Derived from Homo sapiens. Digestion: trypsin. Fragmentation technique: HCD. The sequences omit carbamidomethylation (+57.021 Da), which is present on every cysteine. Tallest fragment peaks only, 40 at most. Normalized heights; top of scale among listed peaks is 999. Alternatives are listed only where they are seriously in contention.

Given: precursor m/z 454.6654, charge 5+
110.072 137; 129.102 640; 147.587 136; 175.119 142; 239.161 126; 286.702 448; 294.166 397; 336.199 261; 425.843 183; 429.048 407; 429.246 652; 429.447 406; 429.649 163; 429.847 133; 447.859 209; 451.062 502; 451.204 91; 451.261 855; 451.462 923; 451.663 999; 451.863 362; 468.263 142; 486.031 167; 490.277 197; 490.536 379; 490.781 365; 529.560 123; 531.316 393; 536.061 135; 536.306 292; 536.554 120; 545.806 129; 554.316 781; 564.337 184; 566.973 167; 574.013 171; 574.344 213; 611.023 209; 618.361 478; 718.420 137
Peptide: RHQQGKVTVKYDRKELRK
Probability: 90%
Modifications: none; Formula: C98H169N35O27; Monoisotopic mass: 2268.2927 Da; Intensity explained: 55%; Backbone bonds with an ion: 6 of 17; Protein's organism: Homo sapiens; Residues whose order the peaks leave open: R1-H2, G5-V7, Y11-K18
Identified fragments:
451.663: parent-NH3^5 13C2
451.462: parent-NH3^5 13C
451.261: parent-NH3^5
554.316: y8^2
129.102: y1-H2O
451.062: parent-H2O^5
618.361: y9^2
294.166: b2
451.863: parent-NH3^5 13C3
574.344: y14^3 13C
574.013: y14^3
468.263: b8^2
110.072: immonium H
718.420: y11^2
147.587: b2^2
545.806: y8-NH3^2
451.204: int. HQQG